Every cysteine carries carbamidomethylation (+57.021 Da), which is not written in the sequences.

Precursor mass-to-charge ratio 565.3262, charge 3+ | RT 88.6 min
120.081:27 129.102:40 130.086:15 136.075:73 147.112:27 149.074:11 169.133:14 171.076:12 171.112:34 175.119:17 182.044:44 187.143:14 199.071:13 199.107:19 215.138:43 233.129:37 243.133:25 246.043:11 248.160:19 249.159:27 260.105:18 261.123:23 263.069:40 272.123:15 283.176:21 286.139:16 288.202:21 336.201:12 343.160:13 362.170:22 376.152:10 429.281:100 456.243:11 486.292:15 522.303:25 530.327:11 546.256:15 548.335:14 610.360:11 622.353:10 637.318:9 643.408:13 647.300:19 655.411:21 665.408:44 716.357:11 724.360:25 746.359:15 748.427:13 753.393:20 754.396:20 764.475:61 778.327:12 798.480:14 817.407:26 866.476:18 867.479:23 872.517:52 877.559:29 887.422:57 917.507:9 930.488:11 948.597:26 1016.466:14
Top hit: TPYLGDVAIVVHPGKK
Confidence: 99%
Modified residues: none
Molecular formula: C79H128N20O21
Calculated mass: 1692.9563 Da
Matched intensity: 44%
Source protein: Dihydropyrimidinase-related protein 5 (Dpysl5, Q9EQF6)
Location: 490-505
Precursor neutral mass: 1692.957 Da
Fragment matches:
429.281 → y4
136.075 → imm Y
764.475 → y7
665.408 → y6
129.102 → y1-H2O
171.112 → a2
877.559 → y8
147.112 → y1
948.597 → y9
817.407 → b8
362.170 → b3
283.176 → PGK internal
199.107 → b2
647.300 → b6
286.139 → LGD internal
272.123 → GDV internal
130.086 → y1-NH3
546.256 → PYLGD internal
343.160 → GDVA internal
748.427 → y14++
336.201 → VVH internal
610.360 → y12++
930.488 → b9
Likely interfering peptide: LEYSDFSIR/2 at m/z 565.28, with y1 175.119, b2 243.133, y2 288.202, y4 522.303, y6 724.360, y7 887.422, y8 1016.466

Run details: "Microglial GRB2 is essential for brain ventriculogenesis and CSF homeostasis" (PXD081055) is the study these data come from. Species of origin: Mus musculus. Experimental condition: material: whole brain; genotype: wild type (Grb2 fl/fl control). Cleaved with trypsin. Setup: Q Exactive Plus, HCD.